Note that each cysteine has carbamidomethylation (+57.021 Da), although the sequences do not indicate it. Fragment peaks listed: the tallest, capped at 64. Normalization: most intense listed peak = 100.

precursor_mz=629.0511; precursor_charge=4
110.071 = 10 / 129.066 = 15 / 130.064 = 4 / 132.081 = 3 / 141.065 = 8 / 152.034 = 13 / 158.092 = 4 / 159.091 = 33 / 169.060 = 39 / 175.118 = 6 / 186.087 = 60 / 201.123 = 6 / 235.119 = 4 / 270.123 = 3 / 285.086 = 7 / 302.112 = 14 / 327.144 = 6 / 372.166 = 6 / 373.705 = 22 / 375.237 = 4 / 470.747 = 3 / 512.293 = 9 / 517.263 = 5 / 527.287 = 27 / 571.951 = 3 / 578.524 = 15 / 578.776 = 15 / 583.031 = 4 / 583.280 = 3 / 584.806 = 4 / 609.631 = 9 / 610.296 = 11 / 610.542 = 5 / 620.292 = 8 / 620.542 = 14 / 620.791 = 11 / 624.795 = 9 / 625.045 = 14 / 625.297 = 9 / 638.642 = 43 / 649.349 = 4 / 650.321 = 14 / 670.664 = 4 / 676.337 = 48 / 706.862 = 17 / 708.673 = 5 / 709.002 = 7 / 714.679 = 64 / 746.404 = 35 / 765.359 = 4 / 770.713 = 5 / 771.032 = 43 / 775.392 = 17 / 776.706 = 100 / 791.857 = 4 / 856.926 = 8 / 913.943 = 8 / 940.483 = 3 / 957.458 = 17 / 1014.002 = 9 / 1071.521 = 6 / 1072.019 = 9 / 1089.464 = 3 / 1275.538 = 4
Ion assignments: 175.118 (y1+), 375.237 (y3+), 512.293 (y4+), 649.349 (y5+), 746.404 (y6+), 373.705 (y6++), 940.483 (y8+), 470.747 (y8++), 527.287 (y9++), 584.806 (y10++), 650.321 (y11++), 706.862 (y12++), 775.392 (y13++), 517.263 (y13+++), 856.926 (y14++), 913.943 (y15++), 609.631 (y15+++), 957.458 (y16++), 638.642 (y16+++), 1014.002 (y17++), 676.337 (y17+++), 1071.521 (y18++), 714.679 (y18+++), 776.706 (y19+++), 186.087 (b2+), 372.166 (b3+), 169.060 (b2-NH3+), 158.092 (a2+), 624.795 (parent-NH3++++), 201.123 (int. LS), 235.119 (int. HP), 302.112 (int. WD), 110.071 (imm(H)), 159.091 (imm(W)), 625.045 (parent-NH3++++ iso1), 625.297 (parent-NH3++++ iso2), 1072.019 (y18++ iso1)
Shortlist:
* GQWDLSNYHLMDLGHPHHSIR | 0.99
PTMs: none; Formula: C111H161N35O31S; Monoisotopic mass: 2512.1818 Da; Error: -2.6 ppm; Matched intensity: 75%; Bonds covered: 17 of 20; From protein: C-Jun-amino-terminal kinase-interacting protein 3 (MAPK8IP3, Q9UPT6)

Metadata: Sample from Homo sapiens. The peptide ions were fragmented by HCD.